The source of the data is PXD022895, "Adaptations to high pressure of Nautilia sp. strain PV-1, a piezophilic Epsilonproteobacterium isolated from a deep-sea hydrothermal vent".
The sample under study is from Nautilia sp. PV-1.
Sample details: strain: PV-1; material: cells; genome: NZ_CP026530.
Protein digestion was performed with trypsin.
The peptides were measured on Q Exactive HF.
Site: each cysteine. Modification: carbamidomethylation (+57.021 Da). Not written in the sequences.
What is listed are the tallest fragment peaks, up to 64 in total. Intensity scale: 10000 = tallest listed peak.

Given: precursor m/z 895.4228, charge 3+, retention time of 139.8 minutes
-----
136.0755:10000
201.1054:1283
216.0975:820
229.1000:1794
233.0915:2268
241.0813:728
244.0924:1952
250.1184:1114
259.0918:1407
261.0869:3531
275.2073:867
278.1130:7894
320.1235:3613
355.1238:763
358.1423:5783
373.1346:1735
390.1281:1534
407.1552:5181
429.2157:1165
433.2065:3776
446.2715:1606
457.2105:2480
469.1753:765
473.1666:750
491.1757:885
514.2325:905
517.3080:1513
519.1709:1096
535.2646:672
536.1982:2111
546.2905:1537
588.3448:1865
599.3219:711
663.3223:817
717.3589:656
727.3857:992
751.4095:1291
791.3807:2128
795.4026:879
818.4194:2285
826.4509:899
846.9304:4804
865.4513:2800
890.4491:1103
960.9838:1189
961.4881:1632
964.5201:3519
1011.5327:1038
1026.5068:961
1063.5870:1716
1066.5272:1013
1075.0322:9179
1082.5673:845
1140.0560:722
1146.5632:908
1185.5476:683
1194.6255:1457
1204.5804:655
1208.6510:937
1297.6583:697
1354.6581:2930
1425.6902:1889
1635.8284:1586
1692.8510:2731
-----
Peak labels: imm Y (136.0755) | y20^2 (1075.0322) | b2 (278.1130) | int EPM (358.1423) | b3 (407.1552) | y16^2 (846.9304) | b2-NH3 (261.0869) | y9 (964.5201) | y12 (1354.6581) | y8 (865.4513) | y16 (1692.8510) | int PMEV (457.2105) | y15^2 (818.4194) | b4 (536.1982) | int NE (244.0924) | y13 (1425.6902) | y6 (588.3448) | int PM (229.1000) | int NEE (373.1346) | y10 (1063.5870) | y18^2 iso1 (961.4881) | y4 (446.2715) | y15 (1635.8284) | b3-NH3 (390.1281) | y5 (517.3080) | y11 (1194.6255) | int EE (259.0918) | y7 (751.4095) | int PM-CO (201.1054) | y18^2 (960.9838) | a2 (250.1184) | b4-NH3 (519.1709) | y20-NH3^2 (1066.5272) | y19^2 (1026.5068) | int PMEVG (514.2325) | y2 (275.2073) | int NE-CO (216.0975) | int NEE-H2O (355.1238) | int EE-H2O (241.0813)
Match: YNEEPMEVGPLACMVVNYAAGNKK - firm
Chemical formula: C116H182N30O37S3; Calculated monoisotopic mass: 2683.2444 Da; Bonds covered: 18 of 23; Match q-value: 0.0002; Protein: Quinone-reactive Ni/Fe-hydrogenase large chain (NAMH_0575, B9L8N3); Protein positions: 383-406; Measured neutral mass: 2683.247 Da